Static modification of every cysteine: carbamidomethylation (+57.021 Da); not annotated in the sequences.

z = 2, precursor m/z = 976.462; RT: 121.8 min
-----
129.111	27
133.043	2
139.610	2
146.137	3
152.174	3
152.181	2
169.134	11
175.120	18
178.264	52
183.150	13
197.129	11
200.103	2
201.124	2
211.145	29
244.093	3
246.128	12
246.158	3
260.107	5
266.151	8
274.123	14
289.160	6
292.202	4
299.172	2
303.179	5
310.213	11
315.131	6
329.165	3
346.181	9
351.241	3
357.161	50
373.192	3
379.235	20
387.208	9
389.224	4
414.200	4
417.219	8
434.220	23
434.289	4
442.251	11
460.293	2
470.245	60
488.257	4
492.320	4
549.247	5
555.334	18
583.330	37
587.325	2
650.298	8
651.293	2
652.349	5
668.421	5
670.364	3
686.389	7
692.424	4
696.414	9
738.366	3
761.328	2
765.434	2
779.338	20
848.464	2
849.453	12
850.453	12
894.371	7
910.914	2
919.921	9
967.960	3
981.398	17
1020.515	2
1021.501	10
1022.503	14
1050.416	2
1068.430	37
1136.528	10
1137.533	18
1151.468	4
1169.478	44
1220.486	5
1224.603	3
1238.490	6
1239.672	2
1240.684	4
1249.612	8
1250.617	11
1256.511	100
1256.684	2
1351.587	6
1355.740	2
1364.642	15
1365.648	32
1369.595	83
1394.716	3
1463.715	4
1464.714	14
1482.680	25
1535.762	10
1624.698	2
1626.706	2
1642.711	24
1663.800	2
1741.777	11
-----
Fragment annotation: 175.120 [y1 +R] | 303.179 [y2 +Q] | 434.220 [y3 +M] | 549.247 [y4 +D] | 650.298 [y5 +T] | 779.338 [y6 +E] | 894.371 [y7 +D] | 981.398 [y8 +S] | 1068.430 [y9 +S] | 1169.478 [y10 +T] | 1256.511 [y11 +S] | 1369.595 [y12 +L] | 1482.680 [y13 +I] | 1642.711 [y14 +C] | 1741.777 [y15 +V] | 919.921 [y16²⁺ +P] | 211.145 [b2 +IP] | 310.213 [b3 +V] | 470.245 [b4 +C] | 583.330 [b5 +I] | 696.414 [b6 +L] | 761.328 [y6-H2O] | 1050.416 [y9-H2O] | 1151.468 [y10-H2O] | 1238.490 [y11-H2O] | 1351.587 [y12-H2O] | 1624.698 [y14-H2O] | 910.914 [y16-H2O²⁺] | 292.202 [b3-H2O] | 765.434 [b7-H2O] | 183.150 [a2] | 442.251 [a4] | 555.334 [a5] | 668.421 [a6] | 169.134 [int PV-CO] | 197.129 [int PV] | 201.124 [int LS] | 246.128 [int CI-CO] | 260.107 [int VC] | 274.123 [int CI] | 357.161 [int PVC] | 373.192 [int VCI] | 387.208 [int CIL] | 670.364 [int PVCILS] | 133.043 [imm(C(cam))]
Potential peptides:
1. IPVCILSTSSDETDMQR (prob. 99%)
Mods: only the fixed ones
Formula: C79H134N22O31S2
Calculated mass: 1950.9027 Da
Explained intensity: 66%
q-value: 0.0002
Precursor neutral mass: 1950.909 Da

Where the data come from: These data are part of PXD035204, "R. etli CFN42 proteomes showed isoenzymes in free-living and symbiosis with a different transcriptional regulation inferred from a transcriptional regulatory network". Material from Rhizobium etli CFN 42 was analysed. Peptides were generated by digestion with trypsin. MS2 spectra: HCD, acquired on LTQ.